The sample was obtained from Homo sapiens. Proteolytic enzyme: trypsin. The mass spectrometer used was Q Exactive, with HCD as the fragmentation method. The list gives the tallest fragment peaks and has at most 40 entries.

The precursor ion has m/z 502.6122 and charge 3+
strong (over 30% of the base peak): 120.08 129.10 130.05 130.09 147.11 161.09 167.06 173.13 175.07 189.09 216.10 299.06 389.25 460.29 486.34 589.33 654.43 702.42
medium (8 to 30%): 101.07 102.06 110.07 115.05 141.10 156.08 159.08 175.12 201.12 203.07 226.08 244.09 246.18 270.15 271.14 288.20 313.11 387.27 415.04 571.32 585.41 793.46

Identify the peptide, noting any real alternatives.
TSVSQTSLLEAK[+114.0429]K
Match probability: 0.99

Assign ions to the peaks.
101.07 → imm Q
102.06 → imm E
129.10 → y1-H2O
130.09 → y1-NH3
147.11 → y1
161.09 → a2
189.09 → b2
270.15 → b3-H2O
389.25 → y2
460.29 → y3
571.32 → y4-H2O
589.33 → y4
702.42 → y5

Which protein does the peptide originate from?
Breast cancer type 2 susceptibility protein (BRCA2, P51587), residues 1679 to 1691.

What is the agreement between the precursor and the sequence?
The deviation from the calculated m/z of 502.6105 is +3.4 ppm.